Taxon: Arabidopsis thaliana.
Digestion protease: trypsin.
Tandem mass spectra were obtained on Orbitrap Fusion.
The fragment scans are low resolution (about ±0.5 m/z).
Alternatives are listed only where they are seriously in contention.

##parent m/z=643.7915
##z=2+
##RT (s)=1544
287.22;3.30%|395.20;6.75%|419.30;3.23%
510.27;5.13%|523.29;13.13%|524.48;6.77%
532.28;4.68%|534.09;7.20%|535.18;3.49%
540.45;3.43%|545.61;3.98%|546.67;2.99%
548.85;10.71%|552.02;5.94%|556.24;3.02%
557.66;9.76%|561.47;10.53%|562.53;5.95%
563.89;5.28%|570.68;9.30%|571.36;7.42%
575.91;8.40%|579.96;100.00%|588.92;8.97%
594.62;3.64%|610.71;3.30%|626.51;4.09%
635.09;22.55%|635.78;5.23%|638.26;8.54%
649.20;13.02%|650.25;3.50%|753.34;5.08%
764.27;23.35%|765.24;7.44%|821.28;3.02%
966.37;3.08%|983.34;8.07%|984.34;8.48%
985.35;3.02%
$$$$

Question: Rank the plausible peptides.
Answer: FRDDDDGYRK
Chance of being right: 0.99

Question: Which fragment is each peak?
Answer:
764.27,b(6)
635.09,precursor-H2O²⁺
523.29,y(4)
649.20,b(5)
570.68,b(9)²⁺ or y(9)²⁺
638.26,y(5)
984.34,b(8)
983.34,y(8)
765.24,b(6)+i
534.09,b(4)
753.34,y(6)
650.25,b(5)+i
287.22,b(2)-NH3
419.30,b(3)
821.28,b(7)
985.35,b(8)+i